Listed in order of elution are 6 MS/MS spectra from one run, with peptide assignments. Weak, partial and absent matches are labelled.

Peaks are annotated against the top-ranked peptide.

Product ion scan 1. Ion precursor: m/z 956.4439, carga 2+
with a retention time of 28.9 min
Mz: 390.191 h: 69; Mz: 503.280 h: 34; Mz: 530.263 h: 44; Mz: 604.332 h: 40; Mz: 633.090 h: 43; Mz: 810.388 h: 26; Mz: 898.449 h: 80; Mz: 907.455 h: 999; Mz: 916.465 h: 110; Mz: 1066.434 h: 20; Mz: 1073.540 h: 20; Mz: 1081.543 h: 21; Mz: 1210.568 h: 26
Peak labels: 390.191 [y4], 503.280 [y5 +L], 604.332 [y6 +T], 530.263 [b5], 1066.434 [b10], 1073.540 [y11-H3PO4], 810.388 [b8-H3PO4], 1081.543 [b11-H3PO4], 1210.568 [b12-H3PO4], 907.455 [precursor-H3PO4²⁺]
Top hit: ASQSRPNS(+79.97)SALETLGGEK (confidence 65%) / ASQSRPNSS(+79.97)ALETLGGEK (confidence 20%)

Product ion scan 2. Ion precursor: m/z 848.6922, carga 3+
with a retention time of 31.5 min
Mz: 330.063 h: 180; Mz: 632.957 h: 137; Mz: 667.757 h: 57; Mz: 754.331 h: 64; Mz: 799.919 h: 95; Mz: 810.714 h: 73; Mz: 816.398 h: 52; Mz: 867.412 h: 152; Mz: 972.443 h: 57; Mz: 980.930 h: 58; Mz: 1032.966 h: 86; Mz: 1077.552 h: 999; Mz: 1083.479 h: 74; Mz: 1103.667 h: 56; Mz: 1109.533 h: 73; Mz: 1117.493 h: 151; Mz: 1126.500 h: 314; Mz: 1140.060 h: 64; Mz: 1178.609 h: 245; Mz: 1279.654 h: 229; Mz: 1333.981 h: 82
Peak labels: 754.331 [y6], 867.412 [y7 +L], 1077.552 [y9 +PI], 1178.609 [y10 +T], 1279.654 [y11 +T], 1126.500 [y20-H3PO4²⁺]
Top hit: GHSTGYES(+79.97)DNHTTPILC(+57.02)GAQYR (confidence 35%) / GHS(+79.97)TGYESDNHTTPILC(+57.02)GAQYR (confidence 30%) / GHST(+79.97)GYESDNHTTPILC(+57.02)GAQYR (confidence 20%)

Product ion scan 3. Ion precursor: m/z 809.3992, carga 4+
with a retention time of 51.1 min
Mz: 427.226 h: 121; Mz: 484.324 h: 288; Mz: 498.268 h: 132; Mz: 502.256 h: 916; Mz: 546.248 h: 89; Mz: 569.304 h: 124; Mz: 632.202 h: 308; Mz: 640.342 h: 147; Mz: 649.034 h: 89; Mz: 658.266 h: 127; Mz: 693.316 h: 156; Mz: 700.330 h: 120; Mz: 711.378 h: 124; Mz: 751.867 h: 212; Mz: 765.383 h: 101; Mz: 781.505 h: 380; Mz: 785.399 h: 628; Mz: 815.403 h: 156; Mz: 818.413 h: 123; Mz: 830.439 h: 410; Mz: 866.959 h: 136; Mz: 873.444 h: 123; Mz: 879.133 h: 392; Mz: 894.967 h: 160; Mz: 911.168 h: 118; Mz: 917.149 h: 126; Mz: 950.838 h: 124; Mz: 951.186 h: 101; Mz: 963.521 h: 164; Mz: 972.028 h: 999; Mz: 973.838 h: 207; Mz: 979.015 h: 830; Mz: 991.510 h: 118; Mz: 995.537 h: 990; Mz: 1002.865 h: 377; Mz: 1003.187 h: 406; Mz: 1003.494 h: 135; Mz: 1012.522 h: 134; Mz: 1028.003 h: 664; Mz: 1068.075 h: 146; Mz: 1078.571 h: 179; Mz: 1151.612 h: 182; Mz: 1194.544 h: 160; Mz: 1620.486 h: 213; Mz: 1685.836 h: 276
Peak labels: 785.399 [y7], 995.537 [y9 +PL], 498.268 [y9²⁺], 866.959 [y16²⁺], 972.028 [y18²⁺ +PL], 879.133 [y25³⁺], 963.521 [y18-NH3²⁺], 1194.544 [b12-H3PO4]
Top hit: MSS(+79.97)TIFSTGGKDPLSANHSLKPLPSVPEEK (confidence 15%) / MS(+79.97)STIFSTGGKDPLSANHSLKPLPSVPEEK (confidence 15%) / MSST(+79.97)IFSTGGKDPLSANHSLKPLPSVPEEK (confidence 10%) / MSSTIFS(+79.97)TGGKDPLSANHSLKPLPSVPEEK (confidence 10%)

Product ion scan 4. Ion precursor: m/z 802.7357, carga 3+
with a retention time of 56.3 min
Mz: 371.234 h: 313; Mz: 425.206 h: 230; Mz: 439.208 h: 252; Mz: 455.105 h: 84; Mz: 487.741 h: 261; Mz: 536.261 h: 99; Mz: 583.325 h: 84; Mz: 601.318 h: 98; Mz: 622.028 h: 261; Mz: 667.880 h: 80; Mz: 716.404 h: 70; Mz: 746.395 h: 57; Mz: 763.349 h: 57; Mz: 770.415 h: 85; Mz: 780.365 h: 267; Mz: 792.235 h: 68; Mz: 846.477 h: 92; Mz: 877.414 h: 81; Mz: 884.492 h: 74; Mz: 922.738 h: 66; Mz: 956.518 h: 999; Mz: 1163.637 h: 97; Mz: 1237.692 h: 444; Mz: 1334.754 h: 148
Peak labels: 371.234 [y3 +PVR], 583.325 [y5 +PD], 746.395 [y6 +Y], 956.518 [y8 +PL], 1237.692 [y11 +PAL], 1334.754 [y12 +P], 667.880 [y12²⁺], 716.404 [y13²⁺ +P], 780.365 [b9-H3PO4], 877.414 [b10-H3PO4], 439.208 [b10-H3PO4²⁺], 487.741 [b11-H3PO4²⁺], 536.261 [b12-H3PO4²⁺]
Top hit: HGLTSGSAS(+79.97)PPPPALPLYPDPVR (confidence 50%) / HGLTSGS(+79.97)ASPPPPALPLYPDPVR (confidence 15%) / HGLTS(+79.97)GSASPPPPALPLYPDPVR (confidence 15%) / HGLT(+79.97)SGSASPPPPALPLYPDPVR (confidence 10%)

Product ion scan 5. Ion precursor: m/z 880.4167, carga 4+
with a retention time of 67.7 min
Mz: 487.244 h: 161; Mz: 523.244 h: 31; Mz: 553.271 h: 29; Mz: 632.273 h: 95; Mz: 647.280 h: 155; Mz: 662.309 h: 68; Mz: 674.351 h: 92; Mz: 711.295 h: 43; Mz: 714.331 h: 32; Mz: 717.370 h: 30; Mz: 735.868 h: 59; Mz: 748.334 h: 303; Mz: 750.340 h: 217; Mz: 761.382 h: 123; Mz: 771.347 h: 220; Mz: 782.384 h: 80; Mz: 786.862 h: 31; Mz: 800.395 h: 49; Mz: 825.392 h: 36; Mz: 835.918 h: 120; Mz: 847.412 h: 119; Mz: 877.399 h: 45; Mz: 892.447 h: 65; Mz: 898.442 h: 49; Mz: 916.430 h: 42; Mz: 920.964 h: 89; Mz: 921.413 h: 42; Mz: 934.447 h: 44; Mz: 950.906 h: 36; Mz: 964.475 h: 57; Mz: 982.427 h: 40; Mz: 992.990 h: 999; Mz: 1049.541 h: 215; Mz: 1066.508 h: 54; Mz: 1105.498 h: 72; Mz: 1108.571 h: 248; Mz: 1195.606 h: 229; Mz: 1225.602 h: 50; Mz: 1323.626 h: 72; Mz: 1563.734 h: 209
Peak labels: 674.351 [y6], 761.382 [y7 +S], 898.442 [y8 +H], 1108.571 [y10 +PL], 1195.606 [y11 +S], 735.868 [y13²⁺ +FQ], 800.395 [y14²⁺ +E], 835.918 [y15²⁺ +A], 892.447 [y16²⁺ +L], 920.964 [y17²⁺ +G], 964.475 [y18²⁺ +S], 992.990 [y19²⁺ +G], 1049.541 [y20²⁺ +I], 711.295 [b13²⁺], 771.347 [b8-H3PO4], 982.427 [b10-H3PO4], 1323.626 [b13-H3PO4], 662.309 [b13-H3PO4²⁺], 553.271 [internal PNVNQ]
Top hit: S(+79.97)SHYGGSLPNVNQIGSGLAEFQSPLHSPLDSSR (confidence 45%) / SSHYGGS(+79.97)LPNVNQIGSGLAEFQSPLHSPLDSSR (confidence 25%) / SS(+79.97)HYGGSLPNVNQIGSGLAEFQSPLHSPLDSSR (confidence 15%)

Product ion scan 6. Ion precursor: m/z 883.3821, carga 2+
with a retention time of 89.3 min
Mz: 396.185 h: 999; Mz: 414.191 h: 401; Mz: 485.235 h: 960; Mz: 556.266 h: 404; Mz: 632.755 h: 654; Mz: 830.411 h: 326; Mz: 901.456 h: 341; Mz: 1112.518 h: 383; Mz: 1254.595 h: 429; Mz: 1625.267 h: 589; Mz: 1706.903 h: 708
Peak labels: 414.191 [b5], 485.235 [b6 +A], 556.266 [b7 +A], 1112.518 [y9-H3PO4], 632.755 [y10-NH3²⁺], 1254.595 [y11-H3PO4], 396.185 [b5-H2O]
Top hit: (+42.01)-AAGTAAALAFLS(+79.97)QES(+79.97)R (confidence 60%)

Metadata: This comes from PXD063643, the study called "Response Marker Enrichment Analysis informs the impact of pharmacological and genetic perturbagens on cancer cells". Biological source: Homo sapiens. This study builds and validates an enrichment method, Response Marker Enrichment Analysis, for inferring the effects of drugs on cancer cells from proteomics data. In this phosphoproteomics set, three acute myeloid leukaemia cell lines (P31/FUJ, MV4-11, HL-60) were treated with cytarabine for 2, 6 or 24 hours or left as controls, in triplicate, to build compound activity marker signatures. Sample details: strain: HL-60; material: acute myeloid leukaemia cell line cells; health: acute myeloid leukaemia; treatment: cytarabine; dose: 2 µM; time: 6 h; extract: phosphopeptide enrichment (TiO2). Protein digestion was performed with trypsin. Mass spectrometer used: Q Exactive.